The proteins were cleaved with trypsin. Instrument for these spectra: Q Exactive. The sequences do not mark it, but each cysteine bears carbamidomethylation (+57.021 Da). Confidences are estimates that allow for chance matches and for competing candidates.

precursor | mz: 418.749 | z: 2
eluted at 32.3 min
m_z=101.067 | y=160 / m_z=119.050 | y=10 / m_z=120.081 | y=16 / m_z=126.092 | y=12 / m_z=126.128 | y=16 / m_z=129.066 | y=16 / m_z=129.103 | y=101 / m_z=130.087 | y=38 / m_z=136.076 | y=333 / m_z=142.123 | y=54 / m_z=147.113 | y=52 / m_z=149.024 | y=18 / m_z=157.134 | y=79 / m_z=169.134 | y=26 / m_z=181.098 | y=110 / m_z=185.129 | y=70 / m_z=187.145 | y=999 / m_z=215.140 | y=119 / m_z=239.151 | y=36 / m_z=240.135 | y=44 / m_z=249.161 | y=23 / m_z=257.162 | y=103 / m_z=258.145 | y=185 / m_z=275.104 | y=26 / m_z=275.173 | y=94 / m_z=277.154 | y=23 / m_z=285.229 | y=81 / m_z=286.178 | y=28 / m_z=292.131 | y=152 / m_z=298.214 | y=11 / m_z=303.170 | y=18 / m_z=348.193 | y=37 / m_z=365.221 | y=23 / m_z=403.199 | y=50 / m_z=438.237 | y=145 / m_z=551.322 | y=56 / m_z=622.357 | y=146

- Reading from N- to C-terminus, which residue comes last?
  K (lysine).

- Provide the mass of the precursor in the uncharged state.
  The neutral mass is 835.483 Da, from (m/z − 1.00728) × 2.

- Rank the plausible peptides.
  TLALYQK (99%)

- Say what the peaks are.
  187.145	a2
136.076	immonium Y
258.145	y2-NH3
292.131	internal-YQ
622.357	y5
438.237	y3
215.140	b2
257.162	y2-H2O
129.103	y1-H2O
275.173	y2
157.134	internal-LA-CO
185.129	internal-LA
551.322	y4
147.113	y1
130.087	y1-NH3
348.193	internal-ALY
286.178	b3
249.161	internal-LY-CO
277.154	internal-LY
303.170	y5-NH3^2
298.214	internal-LAL

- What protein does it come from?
  Phosphoglycerate kinase (pgk, A0A0B7GTT2, Treponema phagedenis), residues 322 to 328.

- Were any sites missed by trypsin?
  Count: 0.